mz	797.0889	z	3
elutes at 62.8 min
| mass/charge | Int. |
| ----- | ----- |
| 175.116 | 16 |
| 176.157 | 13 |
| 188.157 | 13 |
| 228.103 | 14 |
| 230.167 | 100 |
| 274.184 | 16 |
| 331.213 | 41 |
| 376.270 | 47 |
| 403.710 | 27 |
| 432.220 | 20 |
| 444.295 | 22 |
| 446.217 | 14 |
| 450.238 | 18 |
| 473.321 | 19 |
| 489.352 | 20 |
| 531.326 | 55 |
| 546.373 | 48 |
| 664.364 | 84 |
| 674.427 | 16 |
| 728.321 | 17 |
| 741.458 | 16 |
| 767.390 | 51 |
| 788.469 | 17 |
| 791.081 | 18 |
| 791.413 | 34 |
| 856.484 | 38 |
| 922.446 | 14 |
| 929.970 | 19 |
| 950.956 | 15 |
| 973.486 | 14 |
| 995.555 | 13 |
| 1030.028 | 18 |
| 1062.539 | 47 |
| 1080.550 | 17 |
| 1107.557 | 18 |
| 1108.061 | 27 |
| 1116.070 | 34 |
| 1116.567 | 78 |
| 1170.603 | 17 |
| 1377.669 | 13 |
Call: [TMT6plex]-TLSPLDRLSDC[Carbamidomethyl]NNQGLK[TMT6plex]
Estimated confidence: confident, 99%
Mods: a TMT 6/10/11-plex tag on the N-terminus, carbamidomethylation on C11 and a TMT 6/10/11-plex tag on K17 | Chemical formula: C95[13C]8H175N27[15N]2O33S | Calculated monoisotopic mass: 2388.2837 Da | Error: -16.2 ppm | Matched intensity: 67% | Source protein: E3 ubiquitin ligase Rnf157 (Rnf157, Q3TEL6) | Residues: 412-428 | Protein's organism: Mus musculus
Fragment matches: [(230.167, "whole tag"), (331.213, "b(1)"), (376.270, "y(1)"), (444.295, "b(2)"), (489.352, "y(2)"), (531.326, "b(3)"), (546.373, "y(3)"), (664.364, "b(10)++"), (674.427, "y(4)"), (741.458, "b(5)"), (767.390, "y(11)++"), (788.469, "y(5)"), (791.081, "parent-H2O+++"), (791.413, "parent-NH3+++"), (856.484, "b(6)"), (922.446, "b(14)++"), (929.970, "y(14)++"), (950.956, "b(15)++"), (973.486, "y(15)++"), (995.555, "b(7)-NH3"), (1030.028, "y(16)++"), (1062.539, "y(7)"), (1377.669, "y(10)")]

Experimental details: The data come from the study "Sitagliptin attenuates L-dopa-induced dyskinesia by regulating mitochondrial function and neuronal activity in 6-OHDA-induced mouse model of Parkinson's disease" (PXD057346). Sample: Mus musculus. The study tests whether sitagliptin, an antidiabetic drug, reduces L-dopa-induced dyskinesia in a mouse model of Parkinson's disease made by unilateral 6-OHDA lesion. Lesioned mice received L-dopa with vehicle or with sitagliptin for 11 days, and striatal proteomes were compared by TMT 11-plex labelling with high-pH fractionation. Experimental condition: run type: fraction series; material: striatum; mixed conditions: vehicle + L-dopa and sitagliptin + L-dopa; fraction: fraction 09. Digestion enzyme: trypsin. For these measurements the instrument was Orbitrap Exploris 240 and fragmentation was done by HCD.